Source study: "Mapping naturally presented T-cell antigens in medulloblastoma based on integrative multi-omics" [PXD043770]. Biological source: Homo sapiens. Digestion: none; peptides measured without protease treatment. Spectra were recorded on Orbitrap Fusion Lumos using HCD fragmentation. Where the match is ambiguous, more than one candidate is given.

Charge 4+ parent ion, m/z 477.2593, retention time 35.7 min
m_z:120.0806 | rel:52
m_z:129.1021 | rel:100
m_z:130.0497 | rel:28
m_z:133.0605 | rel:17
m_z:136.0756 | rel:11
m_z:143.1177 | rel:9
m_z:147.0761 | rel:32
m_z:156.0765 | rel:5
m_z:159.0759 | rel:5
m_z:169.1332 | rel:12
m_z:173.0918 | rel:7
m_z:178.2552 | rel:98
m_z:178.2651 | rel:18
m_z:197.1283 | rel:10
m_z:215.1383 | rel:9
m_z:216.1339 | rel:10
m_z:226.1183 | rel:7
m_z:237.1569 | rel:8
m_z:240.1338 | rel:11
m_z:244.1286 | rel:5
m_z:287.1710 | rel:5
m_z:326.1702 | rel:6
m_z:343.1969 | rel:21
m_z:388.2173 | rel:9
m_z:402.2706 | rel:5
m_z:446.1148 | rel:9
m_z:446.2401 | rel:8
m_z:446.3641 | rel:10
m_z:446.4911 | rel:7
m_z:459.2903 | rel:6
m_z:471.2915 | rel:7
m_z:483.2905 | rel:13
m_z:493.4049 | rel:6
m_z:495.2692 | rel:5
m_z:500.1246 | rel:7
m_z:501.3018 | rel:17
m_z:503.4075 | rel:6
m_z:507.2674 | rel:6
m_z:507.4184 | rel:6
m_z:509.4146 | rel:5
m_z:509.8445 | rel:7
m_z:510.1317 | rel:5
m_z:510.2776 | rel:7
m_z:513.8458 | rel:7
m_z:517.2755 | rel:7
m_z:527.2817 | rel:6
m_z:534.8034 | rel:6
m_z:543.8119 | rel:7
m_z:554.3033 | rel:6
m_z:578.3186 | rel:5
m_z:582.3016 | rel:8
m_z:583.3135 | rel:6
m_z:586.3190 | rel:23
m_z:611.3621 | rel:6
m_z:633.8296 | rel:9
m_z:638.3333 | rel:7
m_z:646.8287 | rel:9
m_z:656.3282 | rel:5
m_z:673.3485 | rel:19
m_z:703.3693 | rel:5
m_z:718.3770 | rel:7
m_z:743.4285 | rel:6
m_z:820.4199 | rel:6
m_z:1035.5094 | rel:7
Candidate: ASKTLLEKSQFSDKPVQ
How sure: probable
Mods: none
Elemental formula: C84H140N22O28
Theoretical neutral mass: 1905.0207 Da
Precursor mass error: -6.6 ppm
Explained intensity: 38%
Bond coverage: 14 of 16
Protein match: Chitinase domain-containing protein 1 (CHID1, Q9BWS9)
Organism: Homo sapiens
Observed mass: 1905.008 Da
Assignments:
120.0806,imm(F)
147.0761,y1
130.0497,y1-NH3
586.3190,y5
343.1969,y3
673.3485,y6
501.3018,b5
483.2905,b5-H2O
646.8287,y11++
388.2173,b4
582.3016,y10++
543.8119,b10++
718.3770,b13++
1035.5094,y9
471.2915,y4
554.3033,b15+++
743.4285,b7
326.1702,y3-NH3
534.8034,b10-H2O++
820.4199,y7
703.3693,y12++
159.0759,b2
287.1710,b3
656.3282,y6-NH3